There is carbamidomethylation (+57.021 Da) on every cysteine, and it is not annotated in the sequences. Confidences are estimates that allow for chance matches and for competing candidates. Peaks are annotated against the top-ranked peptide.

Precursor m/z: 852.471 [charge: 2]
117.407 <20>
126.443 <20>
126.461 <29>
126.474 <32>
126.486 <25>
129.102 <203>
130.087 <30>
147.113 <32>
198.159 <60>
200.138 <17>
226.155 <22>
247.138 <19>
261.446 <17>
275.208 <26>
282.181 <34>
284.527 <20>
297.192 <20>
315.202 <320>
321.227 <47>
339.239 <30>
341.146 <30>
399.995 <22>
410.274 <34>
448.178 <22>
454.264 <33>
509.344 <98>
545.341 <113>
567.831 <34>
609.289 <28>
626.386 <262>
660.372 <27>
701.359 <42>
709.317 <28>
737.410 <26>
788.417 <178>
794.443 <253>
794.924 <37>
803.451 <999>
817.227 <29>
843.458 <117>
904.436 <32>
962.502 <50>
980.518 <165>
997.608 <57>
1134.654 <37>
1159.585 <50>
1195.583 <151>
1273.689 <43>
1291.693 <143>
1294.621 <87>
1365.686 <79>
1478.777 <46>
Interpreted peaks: 129.102 -> y1-H2O+, 788.417 -> y14++, 1195.583 -> y10+, 843.458 -> precursor-H2O++, 545.341 -> y5+, 509.344 -> b5+, 1365.686 -> y12+, 198.159 -> a2+, 1159.585 -> b10+, 321.227 -> b3-H2O+, 1478.777 -> y13+, 410.274 -> b4+, 282.181 -> int PIA, 904.436 -> y8+, 147.113 -> y1+, 130.087 -> y1-NH3+, 339.239 -> b3+, 660.372 -> y6+, 275.208 -> y2+, 226.155 -> b2+
Interpretation: KPIAVYKDEN(deam)GNVKK [0.99]
Theoretical neutral mass: 1702.9254 Da
Explained intensity: 32%
Bond coverage: 10 of 14
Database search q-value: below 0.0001
From protein: Rieske domain-containing protein (SMACR_07575, A0A8S8ZZE5)
Organism: Sordaria macrospora
Precursor neutral mass: 1702.927 Da
Order not fixed by the main ion series: Y6-K7, D8-E9, G11-V13

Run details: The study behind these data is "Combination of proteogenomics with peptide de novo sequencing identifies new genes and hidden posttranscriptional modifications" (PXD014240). This sample is of Sordaria macrospora origin. The sample: strain: R19027 (wild type); genotype: wild type; genome: PRJNA391581; material: mycelium; time: 7 days; medium: BMM liquid medium; method: trypsin digestion, pH 8. The proteins underwent trypsin digestion.